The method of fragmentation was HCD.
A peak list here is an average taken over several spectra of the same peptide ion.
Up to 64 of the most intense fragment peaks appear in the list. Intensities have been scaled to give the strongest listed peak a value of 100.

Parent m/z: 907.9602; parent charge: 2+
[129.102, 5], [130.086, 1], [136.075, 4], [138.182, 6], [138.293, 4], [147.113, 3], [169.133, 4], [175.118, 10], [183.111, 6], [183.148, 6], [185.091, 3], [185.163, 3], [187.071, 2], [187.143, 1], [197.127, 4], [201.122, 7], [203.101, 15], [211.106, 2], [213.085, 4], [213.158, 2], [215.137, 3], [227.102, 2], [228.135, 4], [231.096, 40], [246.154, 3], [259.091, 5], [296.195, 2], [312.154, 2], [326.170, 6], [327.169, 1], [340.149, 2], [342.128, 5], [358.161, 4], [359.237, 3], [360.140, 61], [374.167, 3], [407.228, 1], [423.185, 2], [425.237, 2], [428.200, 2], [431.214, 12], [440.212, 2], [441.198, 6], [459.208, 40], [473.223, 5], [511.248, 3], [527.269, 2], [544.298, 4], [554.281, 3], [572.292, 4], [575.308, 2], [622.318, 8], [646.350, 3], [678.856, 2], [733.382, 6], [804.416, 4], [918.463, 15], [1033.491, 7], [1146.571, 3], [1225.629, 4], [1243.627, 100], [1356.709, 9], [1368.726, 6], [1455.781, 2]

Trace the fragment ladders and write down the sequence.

With m/z 907.9602 and charge 2+, the precursor has a neutral mass of 1813.906 Da.

y ions: C-terminus first, starting mass water plus a proton (19.018):
y1 175.118: +156.100 = R
y2 246.154: +71.036 = A
y3 359.237: +113.083 = L/I
y5 575.308: +216.071 = a gap, perhaps D + T, or E + S
y6 646.350: +71.042 = A
y7 733.382: +87.032 = S
y8 804.416: +71.034 = A
y9 918.463: +114.047 = N
y10 1033.491: +115.028 = D
y11 1146.571: +113.080 = L/I
y12 1243.627: +97.056 = P
y13 1356.709: +113.082 = L/I
y14 1455.781: +99.072 = V
From the final y ion to the whole peptide (MH+): 359.13 = a gap (residues unknown)

Start at 1.007 (a proton) and follow the b series from the N-terminus:
b2 231.096: +230.089 = a gap, perhaps E + T
b3 360.140: +129.044 = E
b4 459.208: +99.068 = V
b5 572.292: +113.084 = L/I

So far the sequence reads <gap 230.089>EVLPLDNASA<gap 216.071>LAR, with masses in place of the unread parts. Leu and Ile weigh the same, so both are written L.

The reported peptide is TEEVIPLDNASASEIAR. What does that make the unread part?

TE weighs 230.090, for the gap of 230.089.
SE weighs 216.075, for the gap of 216.071.
Its calculated mass is 1813.906 Da, and the precursor gives 1813.906.

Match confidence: 0.99
Annotation: y12 = 1243.627, b3 = 360.140, b2 = 231.096, b4 = 459.208, a2 = 203.101, y9 = 918.463, a4 = 431.214, y1 = 175.118, y13 = 1356.709, y12^2 = 622.318, y10 = 1033.491, b4-H2O = 441.198, internal PLD = 326.170, y7 = 733.382, b3-H2O = 342.128, internal EE = 259.091, internal EEV = 358.161, b2-H2O = 213.085, y8 = 804.416, y12-H2O = 1225.629, b5 = 572.292, a5 = 544.298, b5-H2O = 554.281, y2 = 246.154, y3 = 359.237, y11 = 1146.571, internal VI-CO = 185.163, internal PLDNA = 511.248, y6 = 646.350, y5 = 575.308, internal EEV-H2O = 340.149, internal PLDN = 440.212, y13^2 = 678.856, internal VI = 213.158, y14 = 1455.781, internal PLD M+1 = 327.169